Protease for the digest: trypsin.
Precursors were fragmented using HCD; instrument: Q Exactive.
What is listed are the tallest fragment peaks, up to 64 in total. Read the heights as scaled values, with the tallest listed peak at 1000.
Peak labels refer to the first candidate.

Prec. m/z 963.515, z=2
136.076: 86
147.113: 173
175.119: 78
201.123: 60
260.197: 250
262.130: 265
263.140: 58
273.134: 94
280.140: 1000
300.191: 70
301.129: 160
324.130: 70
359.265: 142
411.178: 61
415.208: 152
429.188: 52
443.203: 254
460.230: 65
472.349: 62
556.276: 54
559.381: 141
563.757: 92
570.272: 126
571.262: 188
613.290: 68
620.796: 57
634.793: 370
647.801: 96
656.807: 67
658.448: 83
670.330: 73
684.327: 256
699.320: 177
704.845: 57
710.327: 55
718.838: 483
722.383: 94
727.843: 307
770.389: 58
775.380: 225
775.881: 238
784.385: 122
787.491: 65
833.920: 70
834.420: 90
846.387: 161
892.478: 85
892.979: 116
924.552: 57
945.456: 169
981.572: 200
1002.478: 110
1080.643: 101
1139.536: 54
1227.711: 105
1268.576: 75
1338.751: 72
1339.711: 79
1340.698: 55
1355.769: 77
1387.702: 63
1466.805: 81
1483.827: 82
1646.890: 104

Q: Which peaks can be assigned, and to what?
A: 147.113: y1 +K, 260.197: y2 +L, 359.265: y3 +V, 472.349: y4 +L, 559.381: y5 +S, 658.448: y6 +V, 787.491: y7 +E, 924.552: y8 +H, 981.572: y9 +G, 1080.643: y10 +V, 1227.711: y11 +F, 1355.769: y12 +Q, 1483.827: y13 +Q, 1646.890: y14 +Y, 892.478: y15++ +H, 280.140: b3 +AAH, 443.203: b4 +Y, 571.262: b5 +Q, 699.320: b6 +Q, 846.387: b7 +F, 945.456: b8 +V, 1002.478: b9 +G, 1139.536: b10 +H, 570.272: b10++, 1268.576: b11 +E, 634.793: b11++, 684.327: b12++ +V, 727.843: b13++ +S, 784.385: b14++ +L, 833.920: b15++ +V, 1338.751: y12-NH3, 1466.805: y13-NH3, 262.130: b3-H2O, 718.838: b13-H2O++, 775.380: b14-H2O++, 415.208: a4, 201.123: int. SL, 273.134: int. HY-CO, 300.191: int. VSL, 301.129: int. HY, 324.130: int. GHE, 429.188: int. HYQ, 136.076: Imm-Y, 775.881: b14-H2O++ isotope, 834.420: b15++ isotope, 892.979: y15++ isotope

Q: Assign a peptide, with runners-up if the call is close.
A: AAHYQQFVGHEVSLVLK
Confidence: confident, 99%

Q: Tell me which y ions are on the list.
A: y1, y2, y3, y4, y5, y6, y7, y8, y9, y10, y11, y12, y13, y14 and y15.

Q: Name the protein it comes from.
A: Ribosome maturation factor RimP (rimP, B6ENE0), residues 89 to 105.

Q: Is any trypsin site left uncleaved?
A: None were missed.

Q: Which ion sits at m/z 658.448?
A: The signal at m/z 658.448 is annotated y6: the last 6 residues (VSLVLK), charge 1+.